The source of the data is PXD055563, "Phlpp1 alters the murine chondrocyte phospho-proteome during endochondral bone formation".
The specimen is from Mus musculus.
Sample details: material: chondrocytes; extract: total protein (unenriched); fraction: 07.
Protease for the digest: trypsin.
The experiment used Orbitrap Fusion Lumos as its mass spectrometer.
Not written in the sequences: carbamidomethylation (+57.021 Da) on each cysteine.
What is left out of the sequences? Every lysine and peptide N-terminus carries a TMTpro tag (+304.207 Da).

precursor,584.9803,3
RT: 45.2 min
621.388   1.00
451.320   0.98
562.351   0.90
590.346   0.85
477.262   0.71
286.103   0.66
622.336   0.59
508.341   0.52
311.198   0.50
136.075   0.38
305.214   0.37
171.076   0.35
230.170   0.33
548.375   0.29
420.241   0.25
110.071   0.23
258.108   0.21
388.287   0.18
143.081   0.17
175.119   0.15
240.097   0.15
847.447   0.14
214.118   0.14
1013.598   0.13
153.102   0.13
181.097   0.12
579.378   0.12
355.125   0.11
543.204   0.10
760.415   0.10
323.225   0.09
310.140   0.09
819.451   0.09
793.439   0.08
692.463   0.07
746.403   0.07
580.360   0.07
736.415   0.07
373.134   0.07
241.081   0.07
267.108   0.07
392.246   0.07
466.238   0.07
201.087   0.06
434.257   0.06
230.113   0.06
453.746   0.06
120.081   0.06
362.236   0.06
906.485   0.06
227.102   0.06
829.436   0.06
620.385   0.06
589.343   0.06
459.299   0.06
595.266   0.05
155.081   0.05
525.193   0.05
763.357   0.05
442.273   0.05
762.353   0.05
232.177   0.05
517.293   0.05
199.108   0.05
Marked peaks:
621.39: y3
451.32: y1
562.35: a3
590.35: b3
477.26: b2
286.10: P[Oxidation]GD internal
508.34: y2
311.20: y3²⁺
305.21: intact tag
171.08: P[Oxidation]G internal
420.24: b1
258.11: P[Oxidation]GS internal
143.08: P[Oxidation]G-CO internal
240.10: P[Oxidation]GS-H2O internal
847.45: b6
543.20: P[Oxidation]GSP[Oxidation]GD internal
760.42: b5
819.45: a6
793.44: y5
736.42: y4
373.13: SP[Oxidation]GD internal
392.25: a1
201.09: SP[Oxidation] internal
453.75: y6²⁺
906.49: y6
829.44: b6-H2O
Sequence: DGIP[Oxidation]GSP[Oxidation]GDP[Oxidation]GK
Confidence: 75%
Alternatives: none of these, 25%
Measured neutral mass: 1751.919 Da